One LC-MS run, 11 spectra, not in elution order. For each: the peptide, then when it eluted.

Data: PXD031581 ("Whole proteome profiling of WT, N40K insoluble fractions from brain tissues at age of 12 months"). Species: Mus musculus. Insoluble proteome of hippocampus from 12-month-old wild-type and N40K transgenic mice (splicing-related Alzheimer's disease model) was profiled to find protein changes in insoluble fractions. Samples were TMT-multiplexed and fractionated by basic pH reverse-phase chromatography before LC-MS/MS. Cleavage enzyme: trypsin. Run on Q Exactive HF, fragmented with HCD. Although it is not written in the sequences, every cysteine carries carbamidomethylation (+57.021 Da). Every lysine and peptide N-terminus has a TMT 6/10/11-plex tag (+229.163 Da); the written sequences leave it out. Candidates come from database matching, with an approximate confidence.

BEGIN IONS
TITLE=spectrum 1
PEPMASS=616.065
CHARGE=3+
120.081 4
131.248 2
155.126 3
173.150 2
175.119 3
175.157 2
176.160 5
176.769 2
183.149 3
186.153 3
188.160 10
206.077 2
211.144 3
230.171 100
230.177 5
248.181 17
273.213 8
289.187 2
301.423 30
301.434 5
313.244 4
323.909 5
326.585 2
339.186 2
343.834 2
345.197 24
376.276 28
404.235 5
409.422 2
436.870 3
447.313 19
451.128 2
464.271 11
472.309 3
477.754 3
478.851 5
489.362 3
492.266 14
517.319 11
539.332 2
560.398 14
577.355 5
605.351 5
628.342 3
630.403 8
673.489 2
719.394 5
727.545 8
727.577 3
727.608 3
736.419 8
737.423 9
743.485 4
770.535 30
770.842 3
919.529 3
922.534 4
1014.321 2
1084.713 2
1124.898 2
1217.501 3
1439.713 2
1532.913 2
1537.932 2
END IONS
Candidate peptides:
* DFINKPILAK: almost certain
Ion assignments: 120.081 [F immonium], 230.171 [tag ion], 345.197 [b1], 376.276 [y1], 447.313 [y2], 464.271 [a2], 492.266 [b2], 560.398 [y3], 577.355 [a3], 605.351 [b3], 719.394 [b4], 770.535 [y5]
Eluted at 71.3 min

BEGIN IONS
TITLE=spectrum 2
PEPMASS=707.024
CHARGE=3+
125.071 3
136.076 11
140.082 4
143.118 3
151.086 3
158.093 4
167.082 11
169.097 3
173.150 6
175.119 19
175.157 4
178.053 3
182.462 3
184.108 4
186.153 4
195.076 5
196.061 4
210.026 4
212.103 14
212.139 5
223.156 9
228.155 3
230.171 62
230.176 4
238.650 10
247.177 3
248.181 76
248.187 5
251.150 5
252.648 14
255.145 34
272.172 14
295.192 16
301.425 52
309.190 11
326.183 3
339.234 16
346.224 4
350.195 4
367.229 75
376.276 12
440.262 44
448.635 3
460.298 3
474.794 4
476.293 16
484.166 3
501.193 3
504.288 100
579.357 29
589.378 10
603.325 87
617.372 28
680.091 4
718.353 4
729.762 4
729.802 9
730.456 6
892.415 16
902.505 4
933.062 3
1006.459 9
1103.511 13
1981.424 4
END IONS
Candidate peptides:
* HHIIGDNPNSSDYPAPR: almost certain
Ion assignments: 136.076 [Y immonium], 158.093 [y1-17], 169.097 [internal-PA], 175.119 [y1], 184.108 [internal-NP-28], 212.103 [internal-NP], 223.156 [internal-HI-28], 230.171 [tag ion], 251.150 [internal-HI], 252.648 [b2^2+], 255.145 [y2-17], 272.172 [y2], 309.190 [b3^2+], 326.183 [y3-17], 339.234 [a1], 367.229 [b1], 440.262 [y4], 476.293 [a2], 501.193 [internal-PNSSD], 504.288 [b2], 589.378 [a3], 603.325 [y5], 617.372 [b3], 718.353 [y6], 730.456 [b4], 892.415 [y8], 902.505 [b6], 1006.459 [y9], 1103.511 [y10]
Eluted at 25.9 min

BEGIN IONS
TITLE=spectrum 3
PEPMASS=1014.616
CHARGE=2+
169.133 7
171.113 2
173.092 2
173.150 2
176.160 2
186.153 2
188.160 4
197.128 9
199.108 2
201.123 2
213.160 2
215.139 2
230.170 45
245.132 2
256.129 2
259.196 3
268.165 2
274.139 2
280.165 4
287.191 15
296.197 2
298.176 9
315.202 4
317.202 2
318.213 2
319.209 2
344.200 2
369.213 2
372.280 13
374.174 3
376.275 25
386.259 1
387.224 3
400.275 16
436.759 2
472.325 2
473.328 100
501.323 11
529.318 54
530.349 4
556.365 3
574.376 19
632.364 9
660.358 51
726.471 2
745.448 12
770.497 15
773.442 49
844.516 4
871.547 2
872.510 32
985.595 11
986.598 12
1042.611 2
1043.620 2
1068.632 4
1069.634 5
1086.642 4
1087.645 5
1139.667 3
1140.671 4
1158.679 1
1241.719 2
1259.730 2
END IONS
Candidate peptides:
* GLEMLVLTATPVTPK: almost certain
Ion assignments: 169.133 [internal-PV-28], 171.113 [internal-TP-28], 173.092 [internal-TA], 197.128 [internal-PV], 199.108 [internal-TP], 201.123 [internal-VT], 213.160 [internal-LV], 215.139 [internal-LT], 230.170 [tag ion], 245.132 [internal-ML], 256.129 [internal-TAT-18], 259.196 [a1], 274.139 [internal-TAT], 280.165 [internal-TPV-18], 287.191 [b1], 298.176 [internal-TPV], 344.200 [internal-MLV], 369.213 [internal-ATPV], 372.280 [a2], 374.174 [internal-LEM], 376.275 [y1], 387.224 [internal-LTAT], 400.275 [b2], 473.328 [y2], 501.323 [a3], 529.318 [b3], 556.365 [y3-18], 574.376 [y3], 632.364 [a4], 660.358 [b4], 745.448 [a5], 770.497 [y5], 773.442 [b5], 844.516 [a6], 871.547 [y6], 872.510 [b6], 985.595 [b7], 986.598 [b7 13C], 1043.620 [y8], 1068.632 [b8-18], 1069.634 [b8-18 13C], 1086.642 [b8], 1087.645 [b8 13C], 1139.667 [b9-18]
Eluted at 92.2 min

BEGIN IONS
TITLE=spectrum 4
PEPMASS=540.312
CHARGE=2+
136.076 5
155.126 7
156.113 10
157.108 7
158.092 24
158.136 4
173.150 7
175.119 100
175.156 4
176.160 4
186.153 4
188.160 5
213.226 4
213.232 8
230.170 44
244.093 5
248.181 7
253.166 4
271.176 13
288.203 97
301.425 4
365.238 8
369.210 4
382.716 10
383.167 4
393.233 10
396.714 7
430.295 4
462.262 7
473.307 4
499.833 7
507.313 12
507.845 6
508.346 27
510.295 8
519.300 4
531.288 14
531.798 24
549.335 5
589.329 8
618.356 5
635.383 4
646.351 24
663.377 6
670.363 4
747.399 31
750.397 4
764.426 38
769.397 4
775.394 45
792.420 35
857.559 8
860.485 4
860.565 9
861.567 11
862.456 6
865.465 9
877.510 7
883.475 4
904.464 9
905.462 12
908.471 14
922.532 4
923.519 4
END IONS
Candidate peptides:
* YRGGEIR: highly likely
Ion assignments: 136.076 [Y immonium], 157.108 [y1-18], 158.092 [y1-17], 175.119 [y1], 230.170 [tag ion], 244.093 [internal-GGE], 271.176 [y2-17], 288.203 [y2], 365.238 [a1], 393.233 [b1], 396.714 [b5^2+], 531.288 [y5], 531.798 [p-17^2+], 549.335 [b2], 589.329 [b3-17], 635.383 [a4], 646.351 [b4-17], 663.377 [b4], 670.363 [y6-17], 764.426 [a5], 775.394 [b5-17], 792.420 [b5]
Eluted at 18.1 min

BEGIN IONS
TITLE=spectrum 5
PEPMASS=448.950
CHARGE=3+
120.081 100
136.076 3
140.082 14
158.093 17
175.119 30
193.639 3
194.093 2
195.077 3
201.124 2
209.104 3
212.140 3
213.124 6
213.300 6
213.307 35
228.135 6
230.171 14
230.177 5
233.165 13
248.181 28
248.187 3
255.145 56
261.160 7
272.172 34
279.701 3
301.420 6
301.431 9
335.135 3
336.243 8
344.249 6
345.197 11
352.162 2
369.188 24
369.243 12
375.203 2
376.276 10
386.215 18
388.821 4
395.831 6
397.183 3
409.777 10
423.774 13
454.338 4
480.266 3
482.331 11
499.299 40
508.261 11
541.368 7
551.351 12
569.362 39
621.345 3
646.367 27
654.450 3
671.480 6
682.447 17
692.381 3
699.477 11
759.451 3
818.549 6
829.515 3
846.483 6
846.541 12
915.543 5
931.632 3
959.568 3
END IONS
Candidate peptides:
* RLSLFLNPR: almost certain
Ion assignments: 120.081 [F immonium], 158.093 [y1-17], 175.119 [y1], 193.639 [b1^2+], 201.124 [internal-LS], 228.135 [internal-LN], 230.171 [tag ion], 233.165 [internal-LF-28], 255.145 [y2-17], 261.160 [internal-LF], 272.172 [y2], 369.188 [y3-17], 375.203 [internal-FLN], 386.215 [y3], 423.774 [b5^2+], 482.331 [b2-17], 499.299 [y4], 569.362 [b3-17], 646.367 [y5], 671.480 [a4], 682.447 [b4-17], 699.477 [b4], 759.451 [y6], 818.549 [a5], 829.515 [b5-17], 846.483 [y7], 846.541 [b5], 959.568 [y8]
Eluted at 57.0 min

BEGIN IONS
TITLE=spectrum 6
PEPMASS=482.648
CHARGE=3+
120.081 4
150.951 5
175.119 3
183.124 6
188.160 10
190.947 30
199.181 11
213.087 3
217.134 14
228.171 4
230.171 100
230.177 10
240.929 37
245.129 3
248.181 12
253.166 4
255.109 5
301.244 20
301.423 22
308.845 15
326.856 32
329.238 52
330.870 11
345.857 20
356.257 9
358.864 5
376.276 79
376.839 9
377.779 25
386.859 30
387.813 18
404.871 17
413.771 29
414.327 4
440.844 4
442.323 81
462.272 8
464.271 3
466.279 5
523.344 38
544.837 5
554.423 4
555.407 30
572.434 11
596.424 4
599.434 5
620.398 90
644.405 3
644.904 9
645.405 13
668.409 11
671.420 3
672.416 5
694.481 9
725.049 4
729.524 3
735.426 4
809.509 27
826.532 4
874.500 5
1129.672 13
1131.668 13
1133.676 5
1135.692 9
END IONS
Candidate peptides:
* VLIRDPFK: almost certain
Ion assignments: 120.081 [F immonium], 213.087 [internal-DP], 217.134 [internal-PF-28], 230.171 [tag ion], 245.129 [internal-PF], 301.244 [a1], 329.238 [b1], 356.257 [b4^2+], 376.276 [y1], 413.771 [b5^2+], 414.327 [a2], 442.323 [b2], 523.344 [y2], 555.407 [b3], 620.398 [y3], 694.481 [b4-17], 735.426 [y4], 809.509 [b5-17], 826.532 [b5], 874.500 [y5-17]
Eluted at 65.6 min

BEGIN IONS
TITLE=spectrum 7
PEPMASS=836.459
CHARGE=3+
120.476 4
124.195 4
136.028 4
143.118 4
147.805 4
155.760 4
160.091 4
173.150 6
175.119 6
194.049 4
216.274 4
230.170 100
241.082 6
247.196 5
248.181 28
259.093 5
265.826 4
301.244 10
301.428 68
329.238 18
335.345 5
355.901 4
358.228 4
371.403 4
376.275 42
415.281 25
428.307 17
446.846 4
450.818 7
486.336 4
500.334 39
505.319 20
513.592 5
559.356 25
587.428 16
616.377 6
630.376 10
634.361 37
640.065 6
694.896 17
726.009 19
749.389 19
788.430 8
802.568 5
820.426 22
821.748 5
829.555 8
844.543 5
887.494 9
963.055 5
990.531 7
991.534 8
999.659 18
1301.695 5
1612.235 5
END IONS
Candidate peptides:
* KLEVAMEEEGLADEEK: almost certain
Ion assignments: 230.170 [tag ion], 376.275 [y1], 415.281 [b3^2+], 500.334 [b5^2+], 505.319 [y2], 587.428 [b1], 630.376 [b7^2+], 634.361 [y3], 694.896 [b8^2+], 749.389 [y4], 820.426 [y5], 829.555 [b3], 990.531 [y7], 991.534 [y7 13C], 999.659 [b5]
Eluted at 67.6 min

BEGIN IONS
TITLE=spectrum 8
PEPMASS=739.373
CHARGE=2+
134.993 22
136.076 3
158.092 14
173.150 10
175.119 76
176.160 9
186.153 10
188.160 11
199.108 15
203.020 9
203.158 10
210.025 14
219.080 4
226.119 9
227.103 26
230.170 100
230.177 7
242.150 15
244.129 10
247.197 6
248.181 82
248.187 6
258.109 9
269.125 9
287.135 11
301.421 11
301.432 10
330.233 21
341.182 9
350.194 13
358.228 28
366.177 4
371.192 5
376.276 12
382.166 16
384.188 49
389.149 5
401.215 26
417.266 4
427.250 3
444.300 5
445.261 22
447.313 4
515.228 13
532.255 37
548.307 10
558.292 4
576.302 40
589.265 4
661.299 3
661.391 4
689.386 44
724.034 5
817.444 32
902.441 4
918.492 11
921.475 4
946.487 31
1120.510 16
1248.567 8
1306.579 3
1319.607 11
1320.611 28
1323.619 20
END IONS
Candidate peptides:
* QSMLQEMPER: almost certain
Ion assignments: 158.092 [y1-17], 175.119 [y1], 199.108 [internal-PE-28], 219.080 [internal-SM], 227.103 [internal-PE], 230.170 [tag ion], 242.150 [internal-LQ], 258.109 [internal-QE], 287.135 [y2-17], 330.233 [a1], 358.228 [b1], 371.192 [internal-LQE], 384.188 [y3-17], 389.149 [internal-QEM], 401.215 [y3], 417.266 [a2], 427.250 [b2-18], 445.261 [b2], 515.228 [y4-17], 532.255 [y4], 548.307 [a3], 558.292 [b3-18], 576.302 [b3], 661.299 [y5], 661.391 [a4], 689.386 [b4], 817.444 [b5], 902.441 [y7], 918.492 [a6], 946.487 [b6], 1120.510 [y9]
Eluted at 40.2 min

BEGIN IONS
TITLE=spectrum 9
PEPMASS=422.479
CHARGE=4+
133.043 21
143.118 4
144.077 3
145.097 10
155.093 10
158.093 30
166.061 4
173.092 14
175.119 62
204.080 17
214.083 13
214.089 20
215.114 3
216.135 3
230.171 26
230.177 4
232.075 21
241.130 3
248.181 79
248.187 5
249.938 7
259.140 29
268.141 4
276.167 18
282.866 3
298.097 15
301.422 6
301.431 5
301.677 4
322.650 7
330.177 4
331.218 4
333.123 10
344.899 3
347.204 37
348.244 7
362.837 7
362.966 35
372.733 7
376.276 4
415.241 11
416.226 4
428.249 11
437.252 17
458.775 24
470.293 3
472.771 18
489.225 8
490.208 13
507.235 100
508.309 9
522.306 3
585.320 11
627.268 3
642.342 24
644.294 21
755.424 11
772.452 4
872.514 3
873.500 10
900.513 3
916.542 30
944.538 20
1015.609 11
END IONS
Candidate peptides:
* TRDGLTAVHCATR: almost certain
Ion assignments: 133.043 [C(cam) immonium], 145.097 [internal-TA-28], 158.093 [y1-17], 173.092 [internal-TA], 175.119 [y1], 204.080 [internal-CA-28], 230.171 [tag ion], 232.075 [internal-CA], 259.140 [y2-17], 276.167 [y2], 298.097 [internal-HC], 301.677 [b3^2+], 322.650 [y5^2+], 330.177 [y3-17], 331.218 [b1], 333.123 [internal-CAT], 347.204 [y3], 428.249 [b6-18^2+], 437.252 [b6^2+], 470.293 [b2-17], 472.771 [b7^2+], 489.225 [y4-18], 490.208 [y4-17], 507.235 [y4], 522.306 [b8^2+], 585.320 [b3-17], 627.268 [y5-17], 642.342 [b4-17], 644.294 [y5], 755.424 [b5-17], 772.452 [b5], 873.500 [b6], 916.542 [a7], 944.538 [b7]
Eluted at 20.7 min

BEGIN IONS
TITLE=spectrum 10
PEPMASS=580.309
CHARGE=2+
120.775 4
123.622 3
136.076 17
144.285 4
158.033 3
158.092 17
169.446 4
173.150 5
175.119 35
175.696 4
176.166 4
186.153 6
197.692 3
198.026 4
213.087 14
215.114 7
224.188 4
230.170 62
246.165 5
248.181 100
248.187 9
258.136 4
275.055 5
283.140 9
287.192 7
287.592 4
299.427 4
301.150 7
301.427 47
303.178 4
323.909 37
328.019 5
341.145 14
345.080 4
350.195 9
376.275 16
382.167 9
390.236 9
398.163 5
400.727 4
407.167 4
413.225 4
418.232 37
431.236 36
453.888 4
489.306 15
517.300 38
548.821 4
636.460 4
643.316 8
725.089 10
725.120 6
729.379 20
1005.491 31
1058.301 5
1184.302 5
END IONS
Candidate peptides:
* GMVPDQAGR: almost certain
Ion assignments: 158.092 [y1-17], 175.119 [y1], 215.114 [y2-17], 230.170 [tag ion], 287.192 [b1], 303.178 [y3], 341.145 [internal-PDQ], 390.236 [a2], 413.225 [y4-18], 418.232 [b2], 431.236 [y4], 489.306 [a3], 517.300 [b3], 643.316 [y6], 729.379 [b5]
Eluted at 24.0 min

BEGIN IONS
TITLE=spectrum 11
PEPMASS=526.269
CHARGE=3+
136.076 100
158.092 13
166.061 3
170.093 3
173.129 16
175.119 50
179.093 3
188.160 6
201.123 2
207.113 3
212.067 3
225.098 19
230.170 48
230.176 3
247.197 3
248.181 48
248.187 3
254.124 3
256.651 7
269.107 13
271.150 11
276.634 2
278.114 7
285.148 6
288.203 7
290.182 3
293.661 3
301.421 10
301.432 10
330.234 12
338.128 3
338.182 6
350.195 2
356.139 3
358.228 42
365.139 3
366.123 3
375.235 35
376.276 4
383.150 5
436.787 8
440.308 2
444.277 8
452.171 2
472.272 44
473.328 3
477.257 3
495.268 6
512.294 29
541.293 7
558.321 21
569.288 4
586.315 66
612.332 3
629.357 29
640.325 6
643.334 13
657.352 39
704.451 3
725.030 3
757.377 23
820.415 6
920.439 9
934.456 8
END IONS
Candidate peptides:
* QNNAYNMHSIR: almost certain
Ion assignments: 136.076 [Y immonium], 158.092 [y1-17], 173.129 [internal-SI-28], 175.119 [y1], 201.123 [internal-SI], 225.098 [internal-HS], 230.170 [tag ion], 256.651 [y4^2+], 269.107 [internal-MH], 278.114 [internal-YN], 288.203 [y2], 330.234 [a1], 338.128 [internal-MHS-18], 338.182 [internal-HSI], 356.139 [internal-MHS], 358.228 [b1], 375.235 [y3], 383.150 [internal-NMH], 444.277 [a2], 472.272 [b2], 495.268 [y4-17], 512.294 [y4], 558.321 [a3], 569.288 [b3-17], 586.315 [b3], 629.357 [a4], 640.325 [b4-17], 643.334 [y5], 657.352 [b4], 757.377 [y6], 820.415 [b5], 920.439 [y7], 934.456 [b6]
Eluted at 23.4 min